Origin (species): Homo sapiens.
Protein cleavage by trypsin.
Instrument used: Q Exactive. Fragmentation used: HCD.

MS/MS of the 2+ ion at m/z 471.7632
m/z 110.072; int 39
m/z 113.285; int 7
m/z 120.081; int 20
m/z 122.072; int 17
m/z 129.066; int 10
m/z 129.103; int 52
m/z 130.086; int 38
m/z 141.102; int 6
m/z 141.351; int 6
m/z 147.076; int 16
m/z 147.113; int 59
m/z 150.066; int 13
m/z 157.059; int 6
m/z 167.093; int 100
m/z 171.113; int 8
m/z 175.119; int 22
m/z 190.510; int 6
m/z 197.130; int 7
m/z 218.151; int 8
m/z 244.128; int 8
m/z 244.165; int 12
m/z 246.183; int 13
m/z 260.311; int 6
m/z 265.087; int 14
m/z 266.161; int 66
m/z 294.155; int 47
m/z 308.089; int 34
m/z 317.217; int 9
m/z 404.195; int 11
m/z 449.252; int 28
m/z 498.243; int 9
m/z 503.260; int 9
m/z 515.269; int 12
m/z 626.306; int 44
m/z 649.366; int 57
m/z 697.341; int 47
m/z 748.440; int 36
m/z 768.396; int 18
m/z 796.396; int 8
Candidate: H(+57.02)VFGQAVK, likely, 65%; alternatively (+57.02)-HVFGQAVK, unlikely, 25%
Source protein: Coronin-1C (CORO1C, Q9ULV4)
Location: 12-19
Taxon: Homo sapiens
Peak annotations (best match):
m/z 110.072; int 39; assignment Imm-H
m/z 113.285; int 7; assignment ?
m/z 120.081; int 20; assignment Imm-F
m/z 122.072; int 17; assignment ?
m/z 129.066; int 10; assignment ?
m/z 129.103; int 52; assignment y1-H2O
m/z 130.086; int 38; assignment y1-NH3
m/z 141.102; int 6; assignment ?
m/z 141.351; int 6; assignment ?
m/z 147.076; int 16; assignment ?
m/z 147.113; int 59; assignment y1
m/z 150.066; int 13; assignment ?
m/z 157.059; int 6; assignment ?
m/z 167.093; int 100; assignment a1
m/z 171.113; int 8; assignment int(AV)
m/z 175.119; int 22; assignment ?
m/z 190.510; int 6; assignment ?
m/z 197.130; int 7; assignment ?
m/z 218.151; int 8; assignment ?
m/z 244.128; int 8; assignment ?
m/z 244.165; int 12; assignment ?
m/z 246.183; int 13; assignment y2
m/z 260.311; int 6; assignment ?
m/z 265.087; int 14; assignment ?
m/z 266.161; int 66; assignment a2
m/z 294.155; int 47; assignment b2
m/z 308.089; int 34; assignment ?
m/z 317.217; int 9; assignment y3
m/z 404.195; int 11; assignment int(FGQA)
m/z 449.252; int 28; assignment ?
m/z 498.243; int 9; assignment b4
m/z 503.260; int 9; assignment ?
m/z 515.269; int 12; assignment ?
m/z 626.306; int 44; assignment b5
m/z 649.366; int 57; assignment y6
m/z 697.341; int 47; assignment b6
m/z 748.440; int 36; assignment y7
m/z 768.396; int 18; assignment ?
m/z 796.396; int 8; assignment b7